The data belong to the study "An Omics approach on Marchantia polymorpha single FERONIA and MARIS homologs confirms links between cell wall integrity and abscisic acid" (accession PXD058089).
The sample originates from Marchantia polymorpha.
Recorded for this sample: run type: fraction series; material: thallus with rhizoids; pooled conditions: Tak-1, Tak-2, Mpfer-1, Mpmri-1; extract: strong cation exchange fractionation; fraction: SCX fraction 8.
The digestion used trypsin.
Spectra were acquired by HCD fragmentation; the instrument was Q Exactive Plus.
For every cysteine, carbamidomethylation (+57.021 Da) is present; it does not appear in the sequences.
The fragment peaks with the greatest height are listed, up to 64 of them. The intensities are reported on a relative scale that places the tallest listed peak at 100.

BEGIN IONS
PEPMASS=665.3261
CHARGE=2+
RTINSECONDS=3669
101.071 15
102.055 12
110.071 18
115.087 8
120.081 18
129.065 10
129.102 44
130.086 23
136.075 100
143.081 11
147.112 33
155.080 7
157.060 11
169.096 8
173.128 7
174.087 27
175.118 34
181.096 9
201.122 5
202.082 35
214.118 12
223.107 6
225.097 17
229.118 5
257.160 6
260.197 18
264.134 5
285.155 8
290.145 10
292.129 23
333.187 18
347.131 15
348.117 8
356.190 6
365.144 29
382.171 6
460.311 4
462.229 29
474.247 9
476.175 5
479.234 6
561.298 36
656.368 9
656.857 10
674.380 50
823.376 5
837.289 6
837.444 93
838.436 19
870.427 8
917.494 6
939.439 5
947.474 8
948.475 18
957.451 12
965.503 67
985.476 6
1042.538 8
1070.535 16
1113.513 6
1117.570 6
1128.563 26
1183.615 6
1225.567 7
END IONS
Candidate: NSYQYLVESAR (99%)
Calculated mass: 1328.6361 Da; Mass error: +1.2 ppm; Intensity explained: 61%; Bonds covered: 8 of 10; Protein: 2-methoxy-6-polyprenyl-1,4-benzoquinol methylase, mitochondrial (COQ5, A0AAF6BMA2); Taxon: Marchantia polymorpha; Observed mass: 1328.638 Da; Residues whose order the peaks leave open: N1-S2, S9-A10
Labelled peaks:
101.071 Imm-Q
102.055 Imm-E
136.075 Imm-Y
174.087 a(2)
175.118 y(1)
201.122 internal VE-28
202.082 b(2)
229.118 internal VE
264.134 internal YQ-28
292.129 internal YQ
333.187 y(3)
347.131 b(3)-18
348.117 b(3)-17
365.144 b(3)
462.229 y(4)
474.247 y(8)-18^2
476.175 b(4)-17
561.298 y(5)
656.368 y(6)-18
674.380 y(6)
837.444 y(7)
948.475 y(8)-17
965.503 y(8)
1128.563 y(9)
Probable second peptide in the scan: AAAAAISEHYQVV, charge 2, m/z 665.34; its peaks: b(2) 143.081, b(3) 214.118, b(4) 285.155, b(5) 356.190, b(10) 985.476